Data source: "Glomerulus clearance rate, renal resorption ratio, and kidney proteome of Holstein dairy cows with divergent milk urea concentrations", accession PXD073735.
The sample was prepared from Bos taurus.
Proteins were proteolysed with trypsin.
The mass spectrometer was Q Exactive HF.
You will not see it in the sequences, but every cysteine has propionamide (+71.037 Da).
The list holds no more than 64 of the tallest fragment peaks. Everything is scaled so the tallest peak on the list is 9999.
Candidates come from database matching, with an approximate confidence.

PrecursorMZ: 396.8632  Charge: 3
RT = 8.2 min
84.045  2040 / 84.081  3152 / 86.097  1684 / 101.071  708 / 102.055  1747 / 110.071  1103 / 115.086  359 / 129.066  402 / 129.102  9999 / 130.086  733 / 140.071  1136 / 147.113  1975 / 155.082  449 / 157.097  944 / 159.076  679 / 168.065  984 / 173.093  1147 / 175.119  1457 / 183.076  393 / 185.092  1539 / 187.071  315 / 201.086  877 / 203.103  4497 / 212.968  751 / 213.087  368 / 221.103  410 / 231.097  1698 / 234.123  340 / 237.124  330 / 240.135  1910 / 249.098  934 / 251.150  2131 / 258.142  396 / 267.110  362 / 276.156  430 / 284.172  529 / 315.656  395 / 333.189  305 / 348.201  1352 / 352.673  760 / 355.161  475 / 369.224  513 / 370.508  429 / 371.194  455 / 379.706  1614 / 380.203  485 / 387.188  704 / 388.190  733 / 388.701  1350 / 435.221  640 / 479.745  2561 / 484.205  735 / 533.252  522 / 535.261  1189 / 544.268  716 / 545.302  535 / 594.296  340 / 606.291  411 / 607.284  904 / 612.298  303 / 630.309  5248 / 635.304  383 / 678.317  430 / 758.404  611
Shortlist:
- TEAEKPEQEK (confidence 99%)
Modified residues: none | Precursor mass error: +0.7 ppm | Intensity explained: 59% | Backbone bonds with an ion: 7 of 9 | Neutral mass: 1187.568 Da
Explained peaks: y1 147.11 | y2 276.16 | y4 533.25 | y5 630.31 | y5(2+) 315.66 | y6 758.40 | y6(2+) 379.71 | y8(2+) 479.75 | y9(2+) 544.27 | b2 231.10 | y1-18 129.10 | y1-17 130.09 | y2-18 258.14 | y3-17 387.19 | y5-18 612.30 | y6-17(2+) 371.19 | y7-18(2+) 435.22 | y9-18(2+) 535.26 | b2-18 213.09 | a2 203.10 | PEQ internal 355.16 | PEQE internal 484.21 | imm E-18 84.05 | imm K-17 84.08 | imm Q 101.07 | imm E 102.06